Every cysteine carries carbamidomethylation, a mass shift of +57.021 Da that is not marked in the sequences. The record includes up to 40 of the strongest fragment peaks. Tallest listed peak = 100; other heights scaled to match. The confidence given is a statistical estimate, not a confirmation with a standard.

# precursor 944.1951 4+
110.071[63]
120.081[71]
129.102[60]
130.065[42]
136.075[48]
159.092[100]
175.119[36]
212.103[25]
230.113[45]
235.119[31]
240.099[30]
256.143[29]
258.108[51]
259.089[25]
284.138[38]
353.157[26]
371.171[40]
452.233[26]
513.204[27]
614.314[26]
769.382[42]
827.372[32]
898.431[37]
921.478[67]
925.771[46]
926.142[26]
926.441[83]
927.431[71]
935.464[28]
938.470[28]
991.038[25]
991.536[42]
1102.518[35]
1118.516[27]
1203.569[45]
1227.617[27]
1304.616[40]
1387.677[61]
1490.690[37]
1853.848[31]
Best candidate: QEWSPWSVPQTGHSTLVPHEWTTGFEGYSLSSR (very likely)
Molecular formula: C171H241N45O53; Matched intensity: 60%; Protein: Cytokine receptor-like factor 3 (Crlf3, Q9Z2L7); Residues: 257-289; Protein's organism: Mus musculus
Annotation: 110.071 (Imm-H), 120.081 (Imm-F), 136.075 (Imm-Y), 159.092 (Imm-W), 175.119 (y1), 230.113 (a2), 235.119 (int(PH)), 240.099 (b2-H2O), 256.143 (int(PW-CO)), 258.108 (b2), 284.138 (int(PW)), 371.171 (int(WSP)), 513.204 (b4-H2O), 769.382 (y7), 898.431 (y8), 927.431 (y16++), 1102.518 (y10), 1203.569 (y11), 1304.616 (y12), 1387.677 (y25++), 1490.690 (y13), 1853.848 (y16)

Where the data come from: The sample is from Mus musculus. FASP digestion (TCEP reduction, iodoacetamide alkylation, trypsin/LysC), C18 StageTip desalting; nanoLC on 50 cm C18 column, 150 min gradient, Orbitrap Exploris 480, data-dependent HCD acquisition, label-free quantification. The peptides result from digestion with trypsin. The instrument was Orbitrap Exploris 480, and the fragmentation method was HCD.